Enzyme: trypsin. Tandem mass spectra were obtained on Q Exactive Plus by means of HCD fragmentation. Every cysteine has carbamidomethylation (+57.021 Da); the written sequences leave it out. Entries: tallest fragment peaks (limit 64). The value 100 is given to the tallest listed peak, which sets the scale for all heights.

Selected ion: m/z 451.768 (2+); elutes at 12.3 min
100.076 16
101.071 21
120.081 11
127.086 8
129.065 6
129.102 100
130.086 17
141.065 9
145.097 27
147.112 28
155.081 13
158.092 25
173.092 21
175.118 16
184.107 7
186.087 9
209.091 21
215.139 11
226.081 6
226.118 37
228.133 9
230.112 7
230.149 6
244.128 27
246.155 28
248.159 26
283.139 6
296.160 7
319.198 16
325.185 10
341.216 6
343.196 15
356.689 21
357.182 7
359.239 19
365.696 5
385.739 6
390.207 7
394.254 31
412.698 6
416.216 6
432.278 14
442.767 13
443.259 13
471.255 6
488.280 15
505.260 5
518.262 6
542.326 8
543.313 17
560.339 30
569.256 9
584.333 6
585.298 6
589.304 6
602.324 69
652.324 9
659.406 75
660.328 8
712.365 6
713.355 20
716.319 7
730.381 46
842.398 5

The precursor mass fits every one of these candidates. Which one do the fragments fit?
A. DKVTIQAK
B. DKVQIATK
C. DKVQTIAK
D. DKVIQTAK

DKVQIATK, choice B. Count the b and y ions that match: 7 for A, 11 for B, 8 for C and 8 for D.

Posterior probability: 99%
Fragment matches: 129.102 y1-H2O, 659.406 y6, 226.118 b2-H2O, 394.254 y7^2, 560.339 y5, 147.112 y1, 244.128 b2, 248.159 y2, 101.071 imm Q, 543.313 y5-NH3, 130.086 y1-NH3, 319.198 y3, 343.196 b3, 432.278 y4, 443.259 precursor-NH3^2, 325.185 b3-H2O, 542.326 y5-H2O, 385.739 y7-NH3^2, 471.255 b4, 341.216 int(VQI), 230.149 y2-H2O, 584.333 b5